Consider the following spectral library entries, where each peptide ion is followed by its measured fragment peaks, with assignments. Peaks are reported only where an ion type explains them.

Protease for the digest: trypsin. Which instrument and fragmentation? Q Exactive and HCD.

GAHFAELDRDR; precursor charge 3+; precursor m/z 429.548
```
120.082 : 44 immonium F;
175.120 : 223 y1;
209.104 : 36 AH internal;
219.114 : 37 FA internal;
223.629 : 130 y3²⁺;
248.115 : 161 b3-H2O;
257.140 : 48 HF-CO internal;
266.126 : 143 b3;
285.136 : 92 HF internal;
337.685 : 180 y5²⁺;
386.862 : 796 y9³⁺;
410.542 : 34 y10³⁺;
437.724 : 418 y7²⁺;
511.260 : 1000 y8²⁺;
579.791 : 180 y9²⁺;
657.336 : 39 y5-NH3
```
Assignment confidence: 0.99

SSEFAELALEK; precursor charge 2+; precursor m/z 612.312
```
120.081 : 158 immonium F;
147.077 : 239 a2;
147.113 : 143 y1;
157.061 : 332 b2-H2O;
175.072 : 285 b2;
258.145 : 162 y2-H2O;
276.156 : 198 y2;
286.104 : 719 b3-H2O;
304.114 : 226 b3;
314.172 : 175 AEL internal;
385.209 : 126 AELA internal;
389.240 : 341 y3;
460.277 : 404 y4;
573.362 : 438 y5;
684.394 : 123 y6-H2O;
702.404 : 608 y6;
773.443 : 1000 y7;
920.511 : 933 y8;
1049.552 : 322 y9
```
Assignment confidence: 0.99